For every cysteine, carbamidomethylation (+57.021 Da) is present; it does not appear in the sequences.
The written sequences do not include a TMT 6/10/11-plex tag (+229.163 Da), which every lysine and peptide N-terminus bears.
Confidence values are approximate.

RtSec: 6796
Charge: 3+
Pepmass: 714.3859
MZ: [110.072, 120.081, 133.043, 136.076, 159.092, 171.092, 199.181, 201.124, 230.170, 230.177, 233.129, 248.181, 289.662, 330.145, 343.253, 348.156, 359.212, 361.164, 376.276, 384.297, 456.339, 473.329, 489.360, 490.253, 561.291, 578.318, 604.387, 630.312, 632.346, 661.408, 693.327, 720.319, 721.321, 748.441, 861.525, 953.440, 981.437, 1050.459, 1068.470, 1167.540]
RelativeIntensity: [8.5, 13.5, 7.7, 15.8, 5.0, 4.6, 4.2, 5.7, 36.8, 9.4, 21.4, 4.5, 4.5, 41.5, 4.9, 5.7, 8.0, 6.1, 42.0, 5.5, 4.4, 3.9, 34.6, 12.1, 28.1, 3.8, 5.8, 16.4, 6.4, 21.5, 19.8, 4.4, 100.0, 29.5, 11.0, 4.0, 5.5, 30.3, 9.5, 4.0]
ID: EMACPYSVLISGDIK (99%)
PTMs: only the fixed ones; Precursor error: +2.1 ppm; Share of listed intensity explained: 78%; Backbone bonds with an ion: 13 of 14; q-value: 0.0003; Protein match: Protein FAM98B (FAM98B, Q52LJ0); Species: Homo sapiens; Neutral mass: 2140.136 Da
Fragment matches: y1 (376.276); y2 (489.360); y3 (604.387); y4 (661.408); y5 (748.441); y6 (861.525); b1 (359.212); b2 (490.253); b3 (561.291); b4 (721.321); b6 (981.437); b7 (1068.470); b8 (1167.540); b7-H2O (1050.459); a4 (693.327); a6 (953.440); internal-IS (201.124); internal-PYS-H2O (330.145); internal-PYS (348.156); imm. C(cam) (133.043); imm. Y (136.076); cleaved tag (230.170)

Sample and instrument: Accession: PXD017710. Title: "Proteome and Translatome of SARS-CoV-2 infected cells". The biological material was derived from Homo sapiens. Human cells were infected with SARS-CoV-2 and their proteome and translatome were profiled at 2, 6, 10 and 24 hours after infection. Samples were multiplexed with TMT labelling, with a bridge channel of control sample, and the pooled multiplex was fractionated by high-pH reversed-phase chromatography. Conditions of this sample: run type: fraction series; material: cells; fraction: 5. Proteins were subjected to digestion with trypsin. Acquired on Q Exactive HF with HCD.